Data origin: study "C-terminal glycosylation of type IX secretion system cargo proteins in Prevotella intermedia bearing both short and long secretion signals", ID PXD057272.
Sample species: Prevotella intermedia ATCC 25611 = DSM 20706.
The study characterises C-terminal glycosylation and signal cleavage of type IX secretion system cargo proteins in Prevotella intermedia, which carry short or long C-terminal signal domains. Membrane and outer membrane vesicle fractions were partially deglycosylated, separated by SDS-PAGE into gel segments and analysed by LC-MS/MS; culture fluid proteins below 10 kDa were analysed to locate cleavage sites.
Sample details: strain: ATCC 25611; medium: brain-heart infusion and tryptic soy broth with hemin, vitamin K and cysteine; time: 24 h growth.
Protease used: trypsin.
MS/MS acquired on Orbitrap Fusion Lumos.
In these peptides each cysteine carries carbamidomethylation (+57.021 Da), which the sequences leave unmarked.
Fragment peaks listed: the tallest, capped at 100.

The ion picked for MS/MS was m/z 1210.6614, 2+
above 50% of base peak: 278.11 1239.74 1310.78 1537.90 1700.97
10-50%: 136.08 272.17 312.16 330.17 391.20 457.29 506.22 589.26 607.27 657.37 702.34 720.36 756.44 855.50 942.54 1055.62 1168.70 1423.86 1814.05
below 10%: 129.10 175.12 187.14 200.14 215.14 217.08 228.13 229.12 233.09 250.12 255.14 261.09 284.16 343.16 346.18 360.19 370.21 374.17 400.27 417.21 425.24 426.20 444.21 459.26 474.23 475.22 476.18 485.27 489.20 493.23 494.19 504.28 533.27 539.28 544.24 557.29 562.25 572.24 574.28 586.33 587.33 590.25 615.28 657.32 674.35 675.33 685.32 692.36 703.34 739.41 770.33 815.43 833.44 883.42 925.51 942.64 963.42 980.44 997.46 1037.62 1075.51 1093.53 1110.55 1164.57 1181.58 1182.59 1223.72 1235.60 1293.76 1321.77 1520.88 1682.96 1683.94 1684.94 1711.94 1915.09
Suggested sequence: YNIDTIYNLAALLSVVAEGKPR, very high
PTMs: none
Calculated mass: 2419.3111 Da
Error: -1.2 ppm
Backbone bonds with an ion: 20 of 21
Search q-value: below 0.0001
Residues the ladder does not order: Y1-N2
Identified fragments: 136.08 is imm. Y, 175.12 is y1, 187.14 is int. TI-28, 200.14 is int. NI-28, 215.14 is int. TI, 217.08 is int. DT, 228.13 is int. NI, 229.12 is int. ID, 250.12 is a2, 255.14 is y2-17, 261.09 is b2-17, 272.17 is y2, 278.11 is b2, 312.16 is int. IDT-18, 330.17 is int. IDT, 343.16 is int. NID, 370.21 is int. NLAA, 374.17 is b3-17, 391.20 is b3, 400.27 is y3, 444.21 is int. NIDT, 457.29 is y4, 489.20 is b4-17, 493.23 is int. DTIY, 504.28 is int. IYNL, 506.22 is b4, 586.33 is y5, 589.26 is b5-18, 607.27 is b5, 657.37 is y6, 692.36 is a6, 702.34 is b6-18, 720.36 is b6, 739.41 is y7-17, 756.44 is y7, 855.50 is y8, 883.42 is b7, 925.51 is y9-17, 942.54 is y9, 980.44 is b8-17, 997.46 is b8, 1037.62 is y10-18, 1055.62 is y10, 1110.55 is b9, 1164.57 is b10-17, 1168.70 is y11, 1181.58 is b10, 1235.60 is b11-17, 1239.74 is y12, 1293.76 is y13-17, 1310.78 is y13, 1423.86 is y14, 1520.88 is y15-17, 1537.90 is y15, 1682.96 is y16-18, 1683.94 is y16-17, 1684.94 is y16-17 iso1, 1700.97 is y16, 1814.05 is y17, 1915.09 is y18